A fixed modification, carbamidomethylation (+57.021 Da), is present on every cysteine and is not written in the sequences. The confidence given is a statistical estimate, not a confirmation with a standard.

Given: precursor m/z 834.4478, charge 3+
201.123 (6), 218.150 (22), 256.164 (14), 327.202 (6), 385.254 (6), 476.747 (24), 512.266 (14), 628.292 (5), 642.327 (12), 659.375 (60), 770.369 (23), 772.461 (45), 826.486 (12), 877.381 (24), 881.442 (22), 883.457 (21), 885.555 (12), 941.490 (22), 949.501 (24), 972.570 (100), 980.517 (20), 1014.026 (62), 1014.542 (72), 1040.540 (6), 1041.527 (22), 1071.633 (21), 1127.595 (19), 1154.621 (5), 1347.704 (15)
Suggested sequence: AGNKGAEAALSALEM(+15.99)VSLLAQLEAK (near certain, 99%)
Modified residues: oxidation on M15; Share of listed intensity explained: 59%; Source protein: 6,7-dimethyl-8-ribityllumazine synthase (ribH, Q88QH6); Order not fixed by the main ion series: A1-E7, S11-A12, A20-E23, A24-K25
Peaks accounted for:
218.150 → y2
659.375 → y6
772.461 → y7
885.555 → y8
972.570 → y9
1071.633 → y10
1347.704 → y12
628.292 → b7
770.369 → b9
883.457 → b10
1041.527 → b12
1154.621 → b13
642.327 → b14²⁺
201.123 → y2-NH3
476.747 → b11-H2O²⁺
512.266 → b12-H2O²⁺
256.164 → internal AAL

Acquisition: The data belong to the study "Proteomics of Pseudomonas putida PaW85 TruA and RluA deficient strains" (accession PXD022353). The sample is from Pseudomonas putida KT2440. Experimental condition: strain: PaW85 (KT2440 isogenic); material: whole cells; genotype: truA deletion; medium: M9 glucose + casamino acids; time: mid-log phase. Digestion protease: trypsin. For these measurements the instrument was LTQ Orbitrap XL.